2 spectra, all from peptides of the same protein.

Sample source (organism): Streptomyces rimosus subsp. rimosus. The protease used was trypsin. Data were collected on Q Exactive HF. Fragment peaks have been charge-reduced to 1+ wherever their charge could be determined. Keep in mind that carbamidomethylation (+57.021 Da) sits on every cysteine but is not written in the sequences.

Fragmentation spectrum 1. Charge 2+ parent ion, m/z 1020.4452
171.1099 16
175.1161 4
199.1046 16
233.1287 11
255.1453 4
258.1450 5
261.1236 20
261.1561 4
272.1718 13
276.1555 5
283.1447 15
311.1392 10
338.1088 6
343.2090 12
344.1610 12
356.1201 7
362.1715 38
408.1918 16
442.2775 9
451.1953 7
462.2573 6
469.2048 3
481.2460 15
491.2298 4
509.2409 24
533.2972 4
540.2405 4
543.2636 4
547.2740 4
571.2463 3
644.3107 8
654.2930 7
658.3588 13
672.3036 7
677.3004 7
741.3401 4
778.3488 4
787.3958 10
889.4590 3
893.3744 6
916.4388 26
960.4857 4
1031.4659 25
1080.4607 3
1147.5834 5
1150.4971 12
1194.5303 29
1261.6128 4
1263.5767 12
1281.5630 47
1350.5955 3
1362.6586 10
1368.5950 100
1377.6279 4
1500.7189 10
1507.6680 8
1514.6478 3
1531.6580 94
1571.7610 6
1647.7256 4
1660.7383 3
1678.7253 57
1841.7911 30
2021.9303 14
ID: TPYFYSSYDEESEVAPR (confident)
Peak annotations:
272.1718,y2
343.2090,y3
442.2775,y4
658.3588,y6
787.3958,y7
916.4388,y8
1031.4659,y9
1194.5303,y10
1281.5630,y11
1368.5950,y12
1531.6580,y13
1678.7253,y14
1841.7911,y15
362.1715,b3
509.2409,b4
672.3036,b5
255.1453,y2-NH3
1350.5955,y12-H2O
344.1610,b3-H2O
491.2298,b4-H2O
654.2930,b5-H2O
481.2460,a4
644.3107,a5
233.1287,int PY-CO
261.1236,int PY
283.1447,int YF-CO
311.1392,int YF
408.1918,int PYF

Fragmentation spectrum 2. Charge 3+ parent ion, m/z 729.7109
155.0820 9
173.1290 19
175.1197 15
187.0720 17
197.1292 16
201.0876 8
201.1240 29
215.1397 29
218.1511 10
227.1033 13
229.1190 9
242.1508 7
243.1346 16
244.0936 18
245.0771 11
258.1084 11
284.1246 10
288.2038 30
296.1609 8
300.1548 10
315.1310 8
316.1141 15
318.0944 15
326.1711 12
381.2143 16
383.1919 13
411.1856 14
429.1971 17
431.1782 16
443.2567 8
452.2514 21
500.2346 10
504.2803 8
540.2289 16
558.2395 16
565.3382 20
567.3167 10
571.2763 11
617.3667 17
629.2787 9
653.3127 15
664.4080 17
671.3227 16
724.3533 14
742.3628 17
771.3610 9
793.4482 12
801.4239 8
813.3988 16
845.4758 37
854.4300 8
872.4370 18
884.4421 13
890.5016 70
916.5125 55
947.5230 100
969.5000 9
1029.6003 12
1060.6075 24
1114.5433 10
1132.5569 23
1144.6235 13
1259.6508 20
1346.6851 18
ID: EIADEIAAADQLGPEVLAYAK (confident)
Peak annotations:
218.1511,y2
381.2143,y3
452.2514,y4
565.3382,y5
664.4080,y6
793.4482,y7
890.5016,y8
947.5230,y9
1060.6075,y10
243.1346,b2
429.1971,b4
558.2395,b5
671.3227,b6
742.3628,b7
813.3988,b8
884.4421,b9
201.1240,y2-NH3
296.1609,b3-H2O
411.1856,b4-H2O
540.2289,b5-H2O
653.3127,b6-H2O
724.3533,b7-H2O
215.1397,a2
155.0820,int GP
187.0720,int AD
227.1033,int PE
229.1190,int EV
242.1508,int QL
244.0936,int DQ
245.0771,int DE
258.1084,int AAD
284.1246,int GPE
300.1548,int IAD
315.1310,int ADQ
316.1141,int ADE
326.1711,int PEV
383.1919,int GPEV

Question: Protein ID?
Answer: Carbamoyl phosphate synthase large chain (carB, A0ABY3ZFN0).

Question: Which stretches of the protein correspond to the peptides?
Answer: EIADEIAAADQLGPEVLAYAK (473-493), TPYFYSSYDEESEVAPR (540-556).

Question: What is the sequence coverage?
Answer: 38 of its 1103 residues (3%).